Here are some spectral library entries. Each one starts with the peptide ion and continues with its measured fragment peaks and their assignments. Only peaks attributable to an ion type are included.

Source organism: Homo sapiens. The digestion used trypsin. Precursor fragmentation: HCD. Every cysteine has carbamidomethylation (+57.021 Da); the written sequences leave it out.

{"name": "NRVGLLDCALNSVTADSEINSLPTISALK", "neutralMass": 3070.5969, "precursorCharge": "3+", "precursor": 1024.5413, "mass": [215.139,217.082,228.135,229.118,243.134,254.124,260.196,271.151,288.119,297.156,315.166,331.234,370.221,418.266,470.262,500.261,531.348,540.328,648.333,653.413,657.335,711.448,729.452,748.391,757.387,768.440,842.545,928.474,929.578,971.508,999.507,1026.584,1043.613,1084.599,1112.590,1139.676,1156.703,1226.634,1285.738,1295.661,1296.648,1313.668,1384.737,1395.716,1412.734,1469.802,1470.784,1487.792,1513.784,1558.832,1584.814,1659.881,1699.853], "intensity": [0.045,0.061,0.071,0.062,0.054,0.040,0.060,0.065,0.081,0.067,0.056,0.059,0.063,0.284,0.052,0.038,0.061,0.083,0.131,0.120,0.141,0.039,1.000,0.055,0.064,0.178,0.164,0.068,0.225,0.051,0.267,0.062,0.482,0.087,0.284,0.043,0.234,0.179,0.111,0.070,0.045,0.117,0.081,0.044,0.244,0.049,0.056,0.114,0.063,0.080,0.063,0.120,0.065], "assignment": ["int TI","int SE","int LN","int LD","int EI","b2-17","y2","b2","int TAD","int LNS-18","int LNS","y3","b3","y4","int PTISA","b9^2","y5","b5","b12-18^2","b6","b12^2","y7-18","y7","b14-18^2","b14^2","b7","y8","b8","y9","y19-18^2","b9","y10-17","y10","a10","b10","y11-17","y11","b11","y12","b12-18","b12-17","b12","a13","b13-17","b13","y14-18","y14-17","y14","b14","y15","b15","y16","b16"]}
Assignment confidence: 99%